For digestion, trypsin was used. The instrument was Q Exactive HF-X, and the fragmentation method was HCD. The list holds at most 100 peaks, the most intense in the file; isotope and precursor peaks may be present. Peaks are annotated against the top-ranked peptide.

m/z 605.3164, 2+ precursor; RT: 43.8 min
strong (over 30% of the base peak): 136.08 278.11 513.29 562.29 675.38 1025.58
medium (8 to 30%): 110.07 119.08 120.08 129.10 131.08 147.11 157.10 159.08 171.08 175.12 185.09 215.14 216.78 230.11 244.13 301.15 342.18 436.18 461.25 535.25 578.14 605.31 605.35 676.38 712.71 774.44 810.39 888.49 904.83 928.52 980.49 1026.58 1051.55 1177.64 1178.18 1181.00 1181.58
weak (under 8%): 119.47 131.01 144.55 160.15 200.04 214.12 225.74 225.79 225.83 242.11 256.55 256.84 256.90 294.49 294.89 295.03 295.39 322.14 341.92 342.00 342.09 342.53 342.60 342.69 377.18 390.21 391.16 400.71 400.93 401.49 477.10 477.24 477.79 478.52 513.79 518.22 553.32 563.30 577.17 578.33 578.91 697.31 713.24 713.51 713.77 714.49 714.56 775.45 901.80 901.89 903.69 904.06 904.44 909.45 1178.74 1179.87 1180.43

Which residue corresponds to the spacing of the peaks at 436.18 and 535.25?
The spacing comes out at 99.07. That corresponds to valine (V), residue mass 99.07.

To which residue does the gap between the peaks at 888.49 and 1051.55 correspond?
The gap comes to 163.06. The residue that fits is tyrosine (Y), residue mass 163.06.

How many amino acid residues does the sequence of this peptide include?
11 amino acid residues.

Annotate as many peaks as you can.
131.08 -> a2, 136.08 -> imm Y, 159.08 -> b2, 175.12 -> y1, 322.14 -> b3, 377.18 -> internal YNV, 390.21 -> y3, 436.18 -> b4, 461.25 -> y4, 518.22 -> b5-NH3, 535.25 -> b5, 562.29 -> y5, 563.30 -> y5 isotope, 605.31 -> precursor 2+, 675.38 -> y6, 676.38 -> y6 isotope, 774.44 -> y7, 775.45 -> y7 isotope, 888.49 -> y8, 904.44 -> b9-NH3, 1051.55 -> y9

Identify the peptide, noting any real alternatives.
{"SAYNVITATNR": "confident, 99%"}

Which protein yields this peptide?
Pkinase-domain-containing protein (A0A0F7SPB7), residues 316 to 326.